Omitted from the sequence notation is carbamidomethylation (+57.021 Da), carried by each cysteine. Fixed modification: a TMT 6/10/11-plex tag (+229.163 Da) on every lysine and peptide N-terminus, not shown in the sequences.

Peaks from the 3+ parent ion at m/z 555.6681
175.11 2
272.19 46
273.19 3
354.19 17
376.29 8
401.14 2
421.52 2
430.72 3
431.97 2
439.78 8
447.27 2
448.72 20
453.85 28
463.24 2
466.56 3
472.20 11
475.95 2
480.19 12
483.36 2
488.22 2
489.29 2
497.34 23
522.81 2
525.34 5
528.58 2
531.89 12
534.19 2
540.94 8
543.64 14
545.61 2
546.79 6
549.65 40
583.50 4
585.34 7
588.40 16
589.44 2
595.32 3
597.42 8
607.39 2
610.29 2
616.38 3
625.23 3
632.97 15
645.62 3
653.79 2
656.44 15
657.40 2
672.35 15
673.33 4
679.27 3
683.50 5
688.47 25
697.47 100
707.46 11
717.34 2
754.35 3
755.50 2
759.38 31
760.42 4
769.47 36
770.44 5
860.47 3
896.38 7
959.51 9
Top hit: IISIIHSSLAEPR
Reliability: very high
Molecular formula: C72[13C]4H130N19[15N]O21 | Calculated mass: 1663.9824 Da | Share of listed intensity explained: 76% | Cleavages seen: 9 of 12 | Protein match: Fatty acid synthase (FASN, P49327) | Location: 2493-2505 | Taxon: Homo sapiens | Observed mass: 1663.982 Da | Stretches of unproven order: I1-I4
Fragment matches: 175.11 [y1+]; 272.19 [y2+]; 401.14 [y3+]; 472.20 [y4+]; 585.34 [y5+]; 672.35 [y6+]; 759.38 [y7+]; 896.38 [y8+]; 448.72 [y8++]; 656.44 [b4+]; 769.47 [b5+]; 453.85 [b6++]; 497.34 [b7++]; 540.94 [b8++]; 597.42 [b9++]; 632.97 [b10++]; 697.47 [b11++]; 439.78 [y8-H2O++]; 525.34 [b3-H2O+]; 531.89 [b8-H2O++]; 588.40 [b9-H2O++]; 688.47 [b11-H2O++]; 549.65 [prec-H2O+++]; 657.40 [b4+ isotope]; 673.33 [y6+ isotope]; 760.42 [y7+ isotope]; 770.44 [b5+ isotope]

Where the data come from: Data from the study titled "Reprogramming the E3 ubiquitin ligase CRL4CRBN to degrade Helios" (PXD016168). Sample: Homo sapiens. Experimental condition: run type: fraction series; strain: Jurkat; material: cells; health: T-cell acute lymphoblastic leukemia cell line; time: 4 hours; tmt channels: vehicle (DMSO) x3, ALV1 1 µM, ALV2 1 µM; fraction: 4. Proteolytic enzyme: trypsin. Which instrument and fragmentation? Orbitrap Fusion Lumos and CID. Expect fragment mass errors of up to 0.5 m/z.